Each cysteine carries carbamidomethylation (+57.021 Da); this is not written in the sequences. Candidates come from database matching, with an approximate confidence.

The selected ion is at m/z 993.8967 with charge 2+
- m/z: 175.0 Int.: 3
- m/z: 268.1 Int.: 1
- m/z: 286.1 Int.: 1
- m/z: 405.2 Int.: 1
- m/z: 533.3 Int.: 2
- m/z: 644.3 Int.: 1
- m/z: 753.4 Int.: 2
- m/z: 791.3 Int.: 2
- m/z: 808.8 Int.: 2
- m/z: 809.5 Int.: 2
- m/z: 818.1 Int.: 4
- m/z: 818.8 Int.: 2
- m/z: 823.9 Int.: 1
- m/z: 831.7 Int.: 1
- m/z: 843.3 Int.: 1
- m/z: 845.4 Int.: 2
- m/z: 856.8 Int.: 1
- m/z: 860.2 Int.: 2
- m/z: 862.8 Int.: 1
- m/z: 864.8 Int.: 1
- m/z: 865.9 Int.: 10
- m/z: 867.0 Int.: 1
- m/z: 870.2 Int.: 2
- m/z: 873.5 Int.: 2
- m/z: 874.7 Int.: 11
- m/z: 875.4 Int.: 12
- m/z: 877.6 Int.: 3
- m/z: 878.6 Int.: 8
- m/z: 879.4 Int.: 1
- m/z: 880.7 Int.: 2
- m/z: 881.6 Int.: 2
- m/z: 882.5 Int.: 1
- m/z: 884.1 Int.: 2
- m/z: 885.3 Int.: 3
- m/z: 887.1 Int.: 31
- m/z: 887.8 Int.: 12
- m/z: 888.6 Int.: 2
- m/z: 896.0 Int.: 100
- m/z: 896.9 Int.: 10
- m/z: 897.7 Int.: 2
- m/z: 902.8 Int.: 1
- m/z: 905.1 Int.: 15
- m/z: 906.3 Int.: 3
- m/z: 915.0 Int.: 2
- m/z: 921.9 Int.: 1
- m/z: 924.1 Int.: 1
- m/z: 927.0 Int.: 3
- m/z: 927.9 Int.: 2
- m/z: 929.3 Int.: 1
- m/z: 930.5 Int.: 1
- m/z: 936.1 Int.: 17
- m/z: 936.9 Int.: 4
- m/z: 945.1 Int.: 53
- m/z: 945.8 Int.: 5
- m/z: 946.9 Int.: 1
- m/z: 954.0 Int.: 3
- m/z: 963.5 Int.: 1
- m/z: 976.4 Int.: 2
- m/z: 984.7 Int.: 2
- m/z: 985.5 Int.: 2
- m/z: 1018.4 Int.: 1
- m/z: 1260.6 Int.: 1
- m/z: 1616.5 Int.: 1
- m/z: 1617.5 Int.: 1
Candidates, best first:
  ERHPS[Phospho]WRS[Phospho]EETQER (probable, 95%)
PTMs: phosphorylation on S5 and phosphorylation on S8 | Calculated monoisotopic mass: 1985.7782 Da | Precursor mass error: +0.3 ppm | Explained intensity: 17% | Neutral mass: 1985.779 Da | Order taken from the database: E1-E13
Fragment assignments:
  175.0 y1
  860.2 y7-98
  880.7 y13-98^2
  945.1 precursor-98^2
  984.7 precursor-18^2

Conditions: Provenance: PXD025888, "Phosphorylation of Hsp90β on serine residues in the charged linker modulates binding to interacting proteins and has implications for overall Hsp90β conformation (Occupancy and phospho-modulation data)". This one is from Homo sapiens. MS instrument: Orbitrap Fusion. Fragment m/z values are accurate only to about 0.5.